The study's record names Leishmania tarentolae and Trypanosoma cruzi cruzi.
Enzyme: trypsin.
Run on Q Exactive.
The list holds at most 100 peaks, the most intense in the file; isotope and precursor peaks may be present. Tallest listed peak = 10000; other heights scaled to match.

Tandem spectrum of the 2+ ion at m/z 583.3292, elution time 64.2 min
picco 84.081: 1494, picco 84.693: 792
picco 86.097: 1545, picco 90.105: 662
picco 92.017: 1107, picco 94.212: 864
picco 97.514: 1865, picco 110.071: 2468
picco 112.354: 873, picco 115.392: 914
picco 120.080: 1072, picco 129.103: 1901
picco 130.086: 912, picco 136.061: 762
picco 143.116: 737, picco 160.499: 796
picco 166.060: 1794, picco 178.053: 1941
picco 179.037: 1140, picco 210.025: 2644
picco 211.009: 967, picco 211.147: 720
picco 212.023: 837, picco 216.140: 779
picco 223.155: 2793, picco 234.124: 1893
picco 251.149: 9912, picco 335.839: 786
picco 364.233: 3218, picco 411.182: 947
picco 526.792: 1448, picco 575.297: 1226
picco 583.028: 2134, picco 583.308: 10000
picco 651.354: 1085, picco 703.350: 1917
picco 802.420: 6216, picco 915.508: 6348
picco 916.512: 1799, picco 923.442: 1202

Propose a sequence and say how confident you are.
LHIVQTMAPR (prob. 99%)

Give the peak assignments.
b2: 251.149
y8: 915.508
y7: 802.420
b3: 364.233
a2: 223.155
immonium H: 110.071
y6: 703.350
y8 iso1: 916.512
immonium L/I: 86.097
y9^2: 526.792
y5: 575.297

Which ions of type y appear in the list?
y5, y6, y7, y8 and y9.

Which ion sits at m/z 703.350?
For m/z 703.350, the assignment is y6: the last 6 residues (QTMAPR), charge 1+.

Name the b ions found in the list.
b2 and b3.

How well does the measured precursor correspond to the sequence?
Compared with the calculated m/z (583.3292), the error amounts to +0.1 ppm.